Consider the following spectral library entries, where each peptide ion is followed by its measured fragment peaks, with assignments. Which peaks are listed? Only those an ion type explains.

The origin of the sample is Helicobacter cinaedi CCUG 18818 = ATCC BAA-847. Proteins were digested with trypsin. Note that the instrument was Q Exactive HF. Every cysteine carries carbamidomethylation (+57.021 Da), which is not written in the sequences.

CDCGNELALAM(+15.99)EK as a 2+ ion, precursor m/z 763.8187
129.102:100.0 y1-18
494.228:69.6 y4
678.349:60.6 y6
276.065:59.1 b2
133.043:55.6 a1
430.231:51.3 y4-64
423.192:44.5 y3
791.432:41.6 y7
614.349:41.6 y6-64
607.312:39.9 y5
147.113:37.9 y1
436.094:35.2 b3
1027.549:32.4 y10-64
727.432:29.3 y7-64
1091.546:28.5 y10
543.316:25.5 y5-64
359.192:24.6 y3-64
920.479:23.8 y8
856.479:22.7 y8-64
276.155:18.5 y2
719.174:17.9 b6-17
130.087:17.4 y1-17
Match probability: 99%

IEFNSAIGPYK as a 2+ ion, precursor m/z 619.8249
464.251:100.0 y4
215.139:81.6 a2
996.515:60.7 y9
243.134:51.3 b2
577.334:33.9 y5
407.229:32.4 y3
735.404:30.6 y7
849.445:29.2 y8
120.081:23.4 imm F
1125.554:17.5 y10
648.372:16.8 y6
147.113:9.8 y1
262.118:9.0 internal-FN
155.081:8.4 internal-GP
832.416:7.3 b8
233.128:7.3 internal-PY-28
979.485:6.9 y9-17
318.145:6.7 internal-GPY
310.175:6.5 y2
261.122:6.5 internal-PY
129.102:6.4 y1-18
420.188:5.2 internal-FNSA
127.087:5.1 internal-GP-28
102.055:5.0 imm E
1107.540:4.7 y10-18
349.150:4.5 internal-FNS
446.239:4.5 y4-18
273.119:4.3 internal-NSA
331.140:4.2 internal-FNS-18
202.083:4.1 internal-NS
136.076:3.8 imm Y
389.219:3.7 y3-18
130.086:3.5 y1-17
Match probability: 99%

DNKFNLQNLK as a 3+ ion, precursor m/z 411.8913
129.102:100.0 y1-18
485.272:92.9 y4-17
147.113:66.6 y1
120.081:56.4 imm F
374.240:55.4 y3
130.086:43.7 y1-17
502.299:37.5 y4
260.197:29.9 y2
484.287:29.0 y4-18
200.139:26.3 internal-NL-28
505.241:22.6 b4
602.256:20.8 b5-17
615.386:20.1 y5
619.285:19.2 b5
357.215:18.7 y3-17
487.227:18.1 b4-18
341.145:16.7 b3-17
356.196:16.3 internal-NLQ
243.109:13.8 internal-QN
488.215:12.6 b4-17
729.429:12.4 y6
262.118:10.0 internal-FN
876.498:9.9 y7
101.071:9.7 imm Q
228.134:9.5 internal-NL
Match probability: 99%

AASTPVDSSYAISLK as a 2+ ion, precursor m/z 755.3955
1179.628:100.0 y11
983.505:70.7 y9
143.082:49.8 b2
212.103:39.2 b3-18
313.151:36.8 b4-18
169.134:34.7 internal-PV-28
590.318:29.7 y11^2
347.229:27.7 y3
1082.578:26.6 y10
868.477:24.9 y8
115.087:24.6 a2
197.129:22.3 internal-PV
312.156:22.3 internal-PVD
147.113:17.1 y1
129.103:12.5 y1-18
531.352:12.1 y5
694.419:11.1 y6
230.114:11.1 b3
460.316:10.6 y4
781.446:10.0 y7
Match probability: 99%